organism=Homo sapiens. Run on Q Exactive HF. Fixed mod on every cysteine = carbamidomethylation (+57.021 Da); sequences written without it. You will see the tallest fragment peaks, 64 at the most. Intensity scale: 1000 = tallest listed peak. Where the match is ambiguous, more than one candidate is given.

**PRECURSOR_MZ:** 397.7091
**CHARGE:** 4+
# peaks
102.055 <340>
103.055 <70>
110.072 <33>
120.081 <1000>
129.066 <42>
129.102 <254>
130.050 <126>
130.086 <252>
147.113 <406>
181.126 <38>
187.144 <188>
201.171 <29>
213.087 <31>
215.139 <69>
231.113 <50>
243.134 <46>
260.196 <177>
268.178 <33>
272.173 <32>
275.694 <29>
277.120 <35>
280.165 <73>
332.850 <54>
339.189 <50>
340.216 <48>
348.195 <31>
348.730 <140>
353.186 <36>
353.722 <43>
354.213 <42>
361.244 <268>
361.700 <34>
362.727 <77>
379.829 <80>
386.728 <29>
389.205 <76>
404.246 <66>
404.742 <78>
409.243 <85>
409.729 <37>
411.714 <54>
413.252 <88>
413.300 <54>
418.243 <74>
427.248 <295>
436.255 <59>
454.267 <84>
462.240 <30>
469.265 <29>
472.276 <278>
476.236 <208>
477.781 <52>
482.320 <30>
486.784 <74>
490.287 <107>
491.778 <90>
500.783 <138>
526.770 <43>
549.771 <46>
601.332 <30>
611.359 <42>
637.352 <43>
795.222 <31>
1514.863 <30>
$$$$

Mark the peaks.
147.113 -> y1 +K, 260.196 -> y2 +L, 361.244 -> y3 +T, 181.126 -> y3 2+, 490.287 -> y4 +E, 637.352 -> y5 +F, 413.300 -> b3 +KRK, 411.714 -> b6 2+ +S[+79.9663]EL, 476.236 -> b7 2+ +E, 549.771 -> b8 2+ +F, 129.102 -> y1-H2O, 130.086 -> y1-NH3, 472.276 -> y4-H2O, 268.178 -> b2-NH3, 482.320 -> b4-H3PO4, 611.359 -> b5-H3PO4, 362.727 -> b6-H3PO4 2+, 427.248 -> b7-H3PO4 2+, 500.783 -> b8-H3PO4 2+, 187.144 -> int. TL-CO, 215.139 -> int. TL, 243.134 -> int. EL, 277.120 -> int. EF, 102.055 -> immonium E, 120.081 -> immonium F

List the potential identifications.
KRKS[+79.9663]ELEFETLK
Assignment confidence: very high, 99%

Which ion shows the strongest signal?
The peak at m/z 120.081 comes from immonium F, that is, the immonium ion of phenylalanine.

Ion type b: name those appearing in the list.
b3, b6, b7 and b8.